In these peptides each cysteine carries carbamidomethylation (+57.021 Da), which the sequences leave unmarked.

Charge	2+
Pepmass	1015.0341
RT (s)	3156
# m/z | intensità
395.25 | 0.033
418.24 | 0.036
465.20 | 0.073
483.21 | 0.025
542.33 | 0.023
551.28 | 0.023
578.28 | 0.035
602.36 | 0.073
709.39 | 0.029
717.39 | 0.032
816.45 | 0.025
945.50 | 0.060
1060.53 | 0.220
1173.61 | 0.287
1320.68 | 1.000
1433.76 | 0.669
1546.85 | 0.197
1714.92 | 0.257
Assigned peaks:
1320.68	y_12
1433.76	y_13
1173.61	y_11
1714.92	y_16
1060.53	y_10
1546.85	y_14
602.36	y_6
945.50	y_9
418.24	y_4
717.39	y_7
709.39	b_7
816.45	y_8
483.21	b_5
542.33	int PAIIF
Peptide call: ENAPAIIFIDEVDAIATAR
Certainty: firm
Modifications: none | Calculated mass: 2028.0528 Da | Bond coverage: 11 of 18 | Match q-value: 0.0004 | Stretches of unproven order: E1-A3, P4-A5, A14-I15, A16-R19

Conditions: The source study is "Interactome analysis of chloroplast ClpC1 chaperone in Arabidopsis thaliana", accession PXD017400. Sample origin: Arabidopsis thaliana. Digest: trypsin. The mass spectrometer was Q Exactive.